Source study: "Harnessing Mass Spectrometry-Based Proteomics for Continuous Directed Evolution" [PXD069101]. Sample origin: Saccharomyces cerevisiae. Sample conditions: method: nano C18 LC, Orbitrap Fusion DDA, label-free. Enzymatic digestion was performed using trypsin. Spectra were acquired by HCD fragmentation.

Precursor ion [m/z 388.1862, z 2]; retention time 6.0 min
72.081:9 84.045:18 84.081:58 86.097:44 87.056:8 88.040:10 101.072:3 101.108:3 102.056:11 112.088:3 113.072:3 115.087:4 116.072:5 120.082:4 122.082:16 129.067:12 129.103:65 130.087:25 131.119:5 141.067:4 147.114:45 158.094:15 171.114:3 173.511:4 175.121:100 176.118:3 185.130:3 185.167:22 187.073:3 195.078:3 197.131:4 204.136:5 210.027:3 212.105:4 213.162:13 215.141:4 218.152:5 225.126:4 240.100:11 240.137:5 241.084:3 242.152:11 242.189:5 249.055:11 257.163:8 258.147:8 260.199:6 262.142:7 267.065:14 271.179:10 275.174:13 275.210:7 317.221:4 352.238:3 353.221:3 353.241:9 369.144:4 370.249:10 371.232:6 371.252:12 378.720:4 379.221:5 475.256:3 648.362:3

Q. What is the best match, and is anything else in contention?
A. NADNVDK (confidence 0.95)

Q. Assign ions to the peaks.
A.
imm. V	72.081
imm. K-NH3	84.081
a1	87.056
imm. D	88.040
imm. K	101.108
y1-H2O	129.103
y1-NH3	130.087
y1	147.114
a2	158.094
y2	262.142
y4	475.256

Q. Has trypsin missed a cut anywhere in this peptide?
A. There are none.

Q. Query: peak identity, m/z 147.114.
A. m/z: 147.114 | Ion: y1 | Description: the last residue (K), charge 1+

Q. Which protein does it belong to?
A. Fatty acid synthase subunit alpha (FAS2, P19097), residues 1610 to 1616.